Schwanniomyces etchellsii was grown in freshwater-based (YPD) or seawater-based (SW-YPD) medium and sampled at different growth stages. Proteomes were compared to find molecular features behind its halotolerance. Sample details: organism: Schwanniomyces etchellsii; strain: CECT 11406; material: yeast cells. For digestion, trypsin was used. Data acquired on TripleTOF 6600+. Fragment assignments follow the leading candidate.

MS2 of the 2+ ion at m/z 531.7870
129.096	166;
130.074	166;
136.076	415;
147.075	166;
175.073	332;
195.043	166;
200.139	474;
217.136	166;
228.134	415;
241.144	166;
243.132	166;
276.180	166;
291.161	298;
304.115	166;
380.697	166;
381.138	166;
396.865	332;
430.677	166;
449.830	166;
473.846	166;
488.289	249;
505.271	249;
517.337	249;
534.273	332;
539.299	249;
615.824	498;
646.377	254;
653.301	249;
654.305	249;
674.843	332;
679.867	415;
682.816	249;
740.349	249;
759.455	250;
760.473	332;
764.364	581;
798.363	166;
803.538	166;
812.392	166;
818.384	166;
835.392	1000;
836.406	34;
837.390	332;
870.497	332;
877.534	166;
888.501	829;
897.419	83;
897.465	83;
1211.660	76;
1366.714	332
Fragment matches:
- y3 +GSK, 291.161
- y5 +LI, 517.337
- y6 +E, 646.377
- y7 +L, 759.455
- y8 +E, 888.501
- b2 +SS, 175.073
- b3 +E, 304.115
- y8-H2O, 870.497
- a2, 147.075
Top candidate: SSELELIGSK - very strong, 99%
Monoisotopic mass: 1061.5605 Da | Matched intensity: 21% | Backbone bonds with an ion: 5 of 9 | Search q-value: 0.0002